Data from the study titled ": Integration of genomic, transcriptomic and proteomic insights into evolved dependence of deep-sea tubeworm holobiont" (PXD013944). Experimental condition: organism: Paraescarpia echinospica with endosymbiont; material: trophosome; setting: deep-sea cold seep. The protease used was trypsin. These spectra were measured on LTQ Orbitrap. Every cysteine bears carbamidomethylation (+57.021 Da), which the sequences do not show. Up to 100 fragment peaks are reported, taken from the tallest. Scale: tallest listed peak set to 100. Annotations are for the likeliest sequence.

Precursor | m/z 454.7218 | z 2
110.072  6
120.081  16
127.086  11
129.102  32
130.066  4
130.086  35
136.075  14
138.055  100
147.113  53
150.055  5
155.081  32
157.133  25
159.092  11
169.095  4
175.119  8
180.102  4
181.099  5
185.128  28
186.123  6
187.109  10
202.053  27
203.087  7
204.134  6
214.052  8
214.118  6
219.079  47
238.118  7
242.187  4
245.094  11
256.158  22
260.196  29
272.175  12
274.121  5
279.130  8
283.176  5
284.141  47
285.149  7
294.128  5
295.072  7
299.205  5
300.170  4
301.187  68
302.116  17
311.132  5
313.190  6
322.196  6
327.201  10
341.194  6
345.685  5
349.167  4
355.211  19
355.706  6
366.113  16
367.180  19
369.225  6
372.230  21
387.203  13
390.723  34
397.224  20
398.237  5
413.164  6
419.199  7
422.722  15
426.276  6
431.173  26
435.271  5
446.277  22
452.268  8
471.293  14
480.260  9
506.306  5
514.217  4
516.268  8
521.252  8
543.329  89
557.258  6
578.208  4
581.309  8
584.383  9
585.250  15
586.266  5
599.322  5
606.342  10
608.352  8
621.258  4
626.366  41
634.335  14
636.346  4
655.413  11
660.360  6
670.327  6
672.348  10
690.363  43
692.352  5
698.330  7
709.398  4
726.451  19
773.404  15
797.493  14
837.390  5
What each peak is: 147.11 = y1 +K, 260.20 = y2 +I, 446.28 = y3 +W, 543.33 = y4 +P, 690.36 = y5 +M(ox), 345.69 = y5(2+), 837.39 = y6 +M(ox), 419.20 = y6(2+), 219.08 = b2 +AM(ox), 366.11 = b3 +M(ox), 129.10 = y1-H2O, 130.09 = y1-NH3, 242.19 = y2-H2O, 626.37 = y5-CH4SO, 773.40 = y6-CH4SO, 387.20 = y6-CH4SO(2+), 155.08 = b2-CH4SO, 302.12 = b3-CH4SO, 585.25 = b5-CH4SO, 698.33 = b6-CH4SO, 422.72 = parent-CH4SO(2+), 397.22 = internal-PWI, 431.17 = internal-M(ox)PW, 578.21 = internal-M(ox)M(ox)PW, 159.09 = imm(W)
Candidates:
  AM(ox)M(ox)PWIK (prob. 99%)
Precursor mass error: -0.6 ppm; Share of listed intensity explained: 41%; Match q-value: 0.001; Neutral mass: 907.429 Da